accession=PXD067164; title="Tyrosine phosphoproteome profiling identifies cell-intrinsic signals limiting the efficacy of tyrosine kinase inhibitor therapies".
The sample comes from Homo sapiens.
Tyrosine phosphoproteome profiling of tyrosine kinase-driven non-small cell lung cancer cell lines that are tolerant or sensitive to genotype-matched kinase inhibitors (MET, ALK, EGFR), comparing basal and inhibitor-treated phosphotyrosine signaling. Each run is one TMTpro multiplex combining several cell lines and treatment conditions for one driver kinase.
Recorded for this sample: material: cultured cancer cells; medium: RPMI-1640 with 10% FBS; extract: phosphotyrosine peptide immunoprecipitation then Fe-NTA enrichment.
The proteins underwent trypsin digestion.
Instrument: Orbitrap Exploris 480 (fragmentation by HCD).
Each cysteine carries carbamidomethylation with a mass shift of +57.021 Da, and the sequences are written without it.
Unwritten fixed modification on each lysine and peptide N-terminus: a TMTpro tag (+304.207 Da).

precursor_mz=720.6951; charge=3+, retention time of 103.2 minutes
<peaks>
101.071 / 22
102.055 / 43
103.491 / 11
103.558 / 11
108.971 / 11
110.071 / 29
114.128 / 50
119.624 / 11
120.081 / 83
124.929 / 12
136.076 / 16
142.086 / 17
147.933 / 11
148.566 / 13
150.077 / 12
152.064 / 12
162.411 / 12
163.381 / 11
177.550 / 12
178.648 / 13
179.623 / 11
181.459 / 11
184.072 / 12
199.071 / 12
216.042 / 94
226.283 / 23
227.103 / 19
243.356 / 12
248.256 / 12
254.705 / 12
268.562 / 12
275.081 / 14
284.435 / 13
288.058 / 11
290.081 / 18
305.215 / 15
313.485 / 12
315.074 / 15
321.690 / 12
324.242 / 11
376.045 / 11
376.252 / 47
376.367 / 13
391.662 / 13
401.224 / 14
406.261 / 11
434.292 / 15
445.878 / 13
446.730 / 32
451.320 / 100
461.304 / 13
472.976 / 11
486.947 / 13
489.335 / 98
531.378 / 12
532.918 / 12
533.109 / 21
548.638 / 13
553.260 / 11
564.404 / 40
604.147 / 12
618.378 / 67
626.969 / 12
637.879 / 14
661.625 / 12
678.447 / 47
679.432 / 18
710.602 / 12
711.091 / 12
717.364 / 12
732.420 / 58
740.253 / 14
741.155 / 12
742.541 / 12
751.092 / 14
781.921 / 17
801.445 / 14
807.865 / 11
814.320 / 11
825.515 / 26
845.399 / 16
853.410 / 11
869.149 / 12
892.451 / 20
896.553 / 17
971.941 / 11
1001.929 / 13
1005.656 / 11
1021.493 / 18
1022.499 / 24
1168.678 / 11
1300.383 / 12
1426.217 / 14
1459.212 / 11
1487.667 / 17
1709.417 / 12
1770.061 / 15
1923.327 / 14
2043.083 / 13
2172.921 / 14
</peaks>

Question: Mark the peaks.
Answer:
  451.320 y1
  564.404 y2
  678.447 y3
  825.515 y4
  896.553 y5
  376.252 b1
  489.335 b2
  618.378 b3
  732.420 b4
  892.451 b5
  1021.493 b6
  434.292 y1-NH3
  533.109 CEY[+79.9663] internal
  604.147 CEY[+79.9663]A internal
  102.055 immonium E
  120.081 immonium F
  136.076 immonium Y
  216.042 immonium Y(ph)
  305.215 intact tag

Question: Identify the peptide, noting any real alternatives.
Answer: AIENCEY[+79.9663]AFNLK (confidence 99%)

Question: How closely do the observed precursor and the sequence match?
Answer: With a calculated m/z of 720.6946, the error comes to +0.7 ppm.

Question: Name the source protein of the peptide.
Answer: Mothers against decapentaplegic homolog 2 (SMAD2, Q15796), residues 145 to 156.

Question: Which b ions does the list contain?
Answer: b1, b2, b3, b4, b5 and b6.

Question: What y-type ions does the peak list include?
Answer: y1, y2, y3, y4 and y5.